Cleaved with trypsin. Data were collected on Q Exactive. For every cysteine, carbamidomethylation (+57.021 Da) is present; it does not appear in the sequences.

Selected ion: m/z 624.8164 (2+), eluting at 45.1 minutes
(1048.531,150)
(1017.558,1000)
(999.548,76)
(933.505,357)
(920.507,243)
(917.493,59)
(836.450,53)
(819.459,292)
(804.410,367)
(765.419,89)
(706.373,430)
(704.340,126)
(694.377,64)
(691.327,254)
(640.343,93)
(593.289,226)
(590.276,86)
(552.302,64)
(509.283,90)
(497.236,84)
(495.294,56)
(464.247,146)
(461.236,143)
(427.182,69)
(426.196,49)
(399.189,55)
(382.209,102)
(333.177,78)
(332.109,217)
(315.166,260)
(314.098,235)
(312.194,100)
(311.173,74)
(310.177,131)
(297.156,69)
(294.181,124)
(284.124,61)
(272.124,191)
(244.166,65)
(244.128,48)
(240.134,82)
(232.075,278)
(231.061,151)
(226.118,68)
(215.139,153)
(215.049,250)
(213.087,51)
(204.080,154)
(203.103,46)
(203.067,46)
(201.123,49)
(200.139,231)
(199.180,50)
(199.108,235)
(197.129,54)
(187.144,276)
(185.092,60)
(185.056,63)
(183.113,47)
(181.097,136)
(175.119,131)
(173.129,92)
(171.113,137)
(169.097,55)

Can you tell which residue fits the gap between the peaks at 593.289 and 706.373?
Delta = 113.084; match: leucine or isoleucine (L/I) (residue mass 113.084).

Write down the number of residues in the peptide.
Residues: 11.

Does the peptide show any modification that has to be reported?
No, there is none to report.

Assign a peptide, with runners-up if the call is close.
ACPTIIETSTR, 0.99

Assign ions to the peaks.
mz,ion
175.119,y1+
204.080,a2+
232.075,b2+
294.181,int. PTI-H2O
312.194,int. PTI
464.247,y4+
509.283,y9++
593.289,y5+
706.373,y6+
819.459,y7+
920.507,y8+
999.548,y9-H2O+
1017.558,y9+

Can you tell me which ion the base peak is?
What appears at m/z 1017.558 is y9+, namely the last 9 residues (PTIIETSTR), charge 1+.

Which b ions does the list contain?
b2.

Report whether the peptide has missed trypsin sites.
No.

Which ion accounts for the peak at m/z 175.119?
For m/z 175.119, the assignment is y1+: the last residue (R), charge 1+.